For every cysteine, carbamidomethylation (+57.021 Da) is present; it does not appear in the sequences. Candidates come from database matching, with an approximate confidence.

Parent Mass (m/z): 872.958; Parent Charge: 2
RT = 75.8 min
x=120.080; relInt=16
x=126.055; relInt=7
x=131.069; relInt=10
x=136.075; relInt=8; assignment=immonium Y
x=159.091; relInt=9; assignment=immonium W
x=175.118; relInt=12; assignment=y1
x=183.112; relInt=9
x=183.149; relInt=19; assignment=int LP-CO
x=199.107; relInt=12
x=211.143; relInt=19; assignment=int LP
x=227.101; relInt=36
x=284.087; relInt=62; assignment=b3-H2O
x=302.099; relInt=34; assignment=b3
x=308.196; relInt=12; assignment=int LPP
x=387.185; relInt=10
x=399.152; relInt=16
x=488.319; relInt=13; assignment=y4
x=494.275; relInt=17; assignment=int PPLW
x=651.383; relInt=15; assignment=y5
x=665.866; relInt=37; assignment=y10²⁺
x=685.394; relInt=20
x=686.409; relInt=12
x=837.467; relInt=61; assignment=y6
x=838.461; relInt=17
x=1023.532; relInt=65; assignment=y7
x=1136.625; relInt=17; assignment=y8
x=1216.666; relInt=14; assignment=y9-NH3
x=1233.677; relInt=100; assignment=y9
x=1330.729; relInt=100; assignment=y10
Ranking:
  EGDLPPLWWYIVTR - 99%
PTMs: none; Elemental formula: C85H121N19O21; Matched intensity: 79%; Protein match: NADH dehydrogenase [ubiquinone] 1 beta subcomplex subunit 9 (NDUFB9, Q9Y6M9)

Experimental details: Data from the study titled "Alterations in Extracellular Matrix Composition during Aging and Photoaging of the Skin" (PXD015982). Organism: Homo sapiens. Cryo-milled skin was extracted step-wise into a cellular fraction (NaCl/CHAPS), a soluble ECM fraction (chaotrope) and an insoluble ECM fraction (CNBr digest). Each fraction was digested by FASP with trypsin and analysed by nanoLC C18 120-min gradient on an LTQ Orbitrap Velos with top-20 CID. Recorded for this sample: material: skin, hip. The digest was prepared with trypsin. MS instrument: LTQ Orbitrap Velos.